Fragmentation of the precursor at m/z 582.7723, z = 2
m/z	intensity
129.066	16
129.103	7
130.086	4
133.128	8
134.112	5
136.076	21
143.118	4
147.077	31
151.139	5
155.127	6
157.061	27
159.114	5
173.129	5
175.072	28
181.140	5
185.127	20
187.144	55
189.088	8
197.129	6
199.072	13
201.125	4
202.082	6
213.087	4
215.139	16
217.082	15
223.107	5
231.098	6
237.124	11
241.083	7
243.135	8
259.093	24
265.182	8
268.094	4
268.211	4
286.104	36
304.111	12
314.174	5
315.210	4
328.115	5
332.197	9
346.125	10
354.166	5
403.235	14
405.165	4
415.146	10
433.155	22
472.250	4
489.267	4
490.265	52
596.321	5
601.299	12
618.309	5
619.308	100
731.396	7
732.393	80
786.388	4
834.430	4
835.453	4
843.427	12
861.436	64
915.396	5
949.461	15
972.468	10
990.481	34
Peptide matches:
#1 SSEEIESAFR(+10) (prob. 99%)
Mods: a heavy SILAC label on R10
Molecular formula: C42[13C]6H75N9[15N]4O20
Monoisotopic mass: 1163.5334 Da
Share of listed intensity explained: 72%
Cleavages seen: 8 of 9
Neutral mass: 1163.530 Da
Peak annotations: 619.308 = y5 | 732.393 = y6 | 861.436 = y7 | 490.265 = y4 | 286.104 = b3-H2O | 990.481 = y8 | 147.077 = a2 | 175.072 = b2 | 157.061 = b2-H2O | 259.093 = int(EE) | 433.155 = b4 | 185.127 = y1 | 215.139 = int(EI-CO) | 217.082 = int(SE) | 403.235 = y3 | 199.072 = int(SE-H2O) | 601.299 = y5-H2O | 843.427 = y7-H2O | 304.111 = b3 | 972.468 = y8-H2O | 415.146 = b4-H2O | 346.125 = int(SEE) | 332.197 = y2 | 189.088 = int(SE-CO) | 243.135 = int(EI) | 241.083 = int(EE-H2O) | 231.098 = int(EE-CO) | 328.115 = int(SEE-H2O) | 405.165 = a4

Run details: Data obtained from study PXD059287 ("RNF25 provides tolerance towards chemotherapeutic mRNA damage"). Species sampled: Homo sapiens. The study asks how cells tolerate RNA damage caused by the chemotherapeutic nucleoside analogue azacytidine, and identifies RNF25 as a resistance factor and GCN1/GCN2 as mediators of the integrated stress response. Triple-SILAC-labelled HAP1 cells of different genotypes (control AAVS, RNF25, GCN1 or GCN2 knockout) were treated with cytidine or azacytidine for 4 hours. Labels were pooled, and ubiquitylome (diGly) and phosphoproteome enrichments were analysed. Conditions of this sample: strain: HAP1; material: cells; dose: 5 µM; time: 4 hours; extract: diGly (ubiquitin remnant) peptide enrichment. Proteolysis: trypsin. Tandem mass spectra were obtained on Q Exactive Plus by means of HCD fragmentation.